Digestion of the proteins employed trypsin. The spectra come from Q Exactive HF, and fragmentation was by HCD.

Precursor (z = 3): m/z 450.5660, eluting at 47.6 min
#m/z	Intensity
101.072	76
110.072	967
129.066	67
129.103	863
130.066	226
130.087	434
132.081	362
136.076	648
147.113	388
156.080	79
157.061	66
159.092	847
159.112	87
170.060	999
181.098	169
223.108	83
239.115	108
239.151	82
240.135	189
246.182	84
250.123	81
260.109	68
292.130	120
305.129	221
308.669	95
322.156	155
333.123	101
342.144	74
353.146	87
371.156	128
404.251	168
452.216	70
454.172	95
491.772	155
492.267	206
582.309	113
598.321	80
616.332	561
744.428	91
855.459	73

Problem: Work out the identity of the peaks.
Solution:
  147.11 y1 +K
  246.18 y2 +V
  404.25 y4 +GT
  616.33 y6 +PD
  308.67 y6^2+
  744.43 y7 +K
  582.31 y10^2+ +YQQ
  129.10 y1-H2O
  130.09 y1-NH3
  598.32 y6-H2O
  855.46 y8-NH3
  491.77 y9-H2O^2+
  492.27 y9-NH3^2+
  322.16 a2
  292.13 internal YQ
  371.16 internal PDGT
  101.07 imm(Q)
  136.08 imm(Y)
  159.09 imm(W)

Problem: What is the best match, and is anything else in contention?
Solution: WYQQKPDGTVK
ID confidence: 99%

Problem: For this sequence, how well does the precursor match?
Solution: Theory gives m/z 450.5665; the error is then -1.0 ppm.

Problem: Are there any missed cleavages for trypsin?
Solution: Zero.

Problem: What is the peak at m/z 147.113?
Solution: The m/z 147.113 peak is y1, meaning the last residue (K), charge 1+.